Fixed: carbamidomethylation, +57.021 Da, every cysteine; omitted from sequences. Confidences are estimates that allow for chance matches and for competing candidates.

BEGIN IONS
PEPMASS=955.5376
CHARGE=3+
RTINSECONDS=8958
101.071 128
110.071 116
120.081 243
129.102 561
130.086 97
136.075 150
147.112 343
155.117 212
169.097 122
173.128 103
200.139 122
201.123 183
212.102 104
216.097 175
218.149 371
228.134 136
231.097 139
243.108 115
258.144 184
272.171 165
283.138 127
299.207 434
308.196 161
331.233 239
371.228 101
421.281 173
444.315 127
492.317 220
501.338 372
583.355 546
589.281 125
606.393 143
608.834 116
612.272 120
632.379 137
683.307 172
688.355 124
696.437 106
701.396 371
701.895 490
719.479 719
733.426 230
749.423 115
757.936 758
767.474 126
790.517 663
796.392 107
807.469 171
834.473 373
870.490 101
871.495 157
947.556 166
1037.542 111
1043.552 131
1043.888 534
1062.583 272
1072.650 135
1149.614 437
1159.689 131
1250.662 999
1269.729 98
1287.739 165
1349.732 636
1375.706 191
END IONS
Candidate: KVAPPLIAPNASQNLVTSDLTTMGLIAK isolated at M+1 (prob. 90%)
PTMs: none
Source protein: Zinc finger protein 292 (ZNF292, O60281)
Species: Homo sapiens
Neutral mass: 2863.591 Da (M+1 peak)
Order taken from the database: K1-A3, P4-L6, P9-A11
Assigned peaks: 147.112 y1; 218.149 y2; 331.233 y3; 444.315 y4; 501.338 y5; 632.379 y6; 733.426 y7; 834.473 y8; 947.556 y9; 1062.583 y10; 1149.614 y11; 1250.662 y12; 1349.732 y13; 1037.542 y20(2+); 299.207 b3; 606.393 b6; 719.479 b7; 790.517 b8; 1072.650 b11; 1159.689 b12; 1287.739 b13; 701.396 b14(2+); 757.936 b15(2+); 807.469 b16(2+); 129.102 y1-18; 130.086 y1-17; 200.139 y2-18; 201.123 y2-17; 1269.729 b13-18; 749.423 b15-17(2+); 169.097 internal AP; 212.102 internal PN; 216.097 internal SQ; 228.134 internal NL; 243.108 internal QN; 283.138 internal APN; 308.196 internal PPL; 421.281 internal PPLI; 492.317 internal PPLIA; 612.272 internal PNASQN; 101.071 imm Q; 701.895 b14(2+) M+1

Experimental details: The biological material was derived from Homo sapiens. Sample details: method: strong cation exchange fractionation; extract: strong cation exchange peptide fraction; fraction: SCX fraction X. Protease for the digest: trypsin. Spectra were acquired by HCD fragmentation.